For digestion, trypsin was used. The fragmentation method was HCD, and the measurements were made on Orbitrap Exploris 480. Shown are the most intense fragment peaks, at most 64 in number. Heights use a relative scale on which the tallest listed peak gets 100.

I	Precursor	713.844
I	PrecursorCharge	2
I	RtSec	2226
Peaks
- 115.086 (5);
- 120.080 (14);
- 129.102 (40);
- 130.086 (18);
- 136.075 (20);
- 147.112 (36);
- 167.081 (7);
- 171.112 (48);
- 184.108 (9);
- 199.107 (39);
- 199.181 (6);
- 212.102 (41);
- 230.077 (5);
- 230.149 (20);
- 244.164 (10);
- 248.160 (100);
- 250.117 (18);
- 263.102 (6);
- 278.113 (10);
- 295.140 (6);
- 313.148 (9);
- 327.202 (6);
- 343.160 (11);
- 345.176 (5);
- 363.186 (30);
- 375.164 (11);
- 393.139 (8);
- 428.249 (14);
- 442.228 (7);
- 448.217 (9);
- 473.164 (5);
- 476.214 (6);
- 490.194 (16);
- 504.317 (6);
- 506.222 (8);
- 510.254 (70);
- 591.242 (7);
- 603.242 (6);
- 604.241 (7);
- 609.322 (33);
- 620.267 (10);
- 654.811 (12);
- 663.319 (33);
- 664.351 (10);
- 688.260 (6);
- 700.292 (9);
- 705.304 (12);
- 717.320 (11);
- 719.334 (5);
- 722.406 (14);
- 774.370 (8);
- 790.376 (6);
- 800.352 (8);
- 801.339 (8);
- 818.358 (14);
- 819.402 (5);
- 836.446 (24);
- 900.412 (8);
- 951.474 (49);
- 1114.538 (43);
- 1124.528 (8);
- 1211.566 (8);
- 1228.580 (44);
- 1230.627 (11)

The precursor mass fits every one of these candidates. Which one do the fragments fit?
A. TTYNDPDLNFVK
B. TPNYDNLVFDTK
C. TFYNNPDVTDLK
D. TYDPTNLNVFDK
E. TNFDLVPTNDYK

B fits best.

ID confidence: 99%
Fragment assignments:
* 120.080 = immonium F
* 129.102 = y1-H2O
* 130.086 = y1-NH3
* 136.075 = immonium Y
* 147.112 = y1
* 171.112 = a2
* 184.108 = int. PN-CO
* 199.107 = b2
* 212.102 = int. PN
* 230.077 = int. DN
* 230.149 = y2-H2O
* 248.160 = y2
* 250.117 = int. NY-CO
* 263.102 = int. FD
* 278.113 = int. NY
* 295.140 = b3-H2O
* 313.148 = b3
* 327.202 = int. NLV
* 343.160 = int. DNL
* 345.176 = y3-H2O
* 363.186 = y3
* 375.164 = int. PNY
* 393.139 = int. NYD
* 442.228 = int. DNLV
* 448.217 = a4
* 476.214 = b4
* 490.194 = int. PNYD
* 506.222 = int. YDNL
* 510.254 = y4
* 591.242 = b5
* 609.322 = y5
* 654.811 = y11-NH3 2+
* 663.319 = y11 2+
* 688.260 = b6-NH3
* 717.320 = int. PNYDNL
* 722.406 = y6
* 800.352 = b7-H2O
* 801.339 = b7-NH3
* 818.358 = b7
* 836.446 = y7
* 900.412 = b8-NH3
* 951.474 = y8
* 1114.538 = y9
* 1228.580 = y10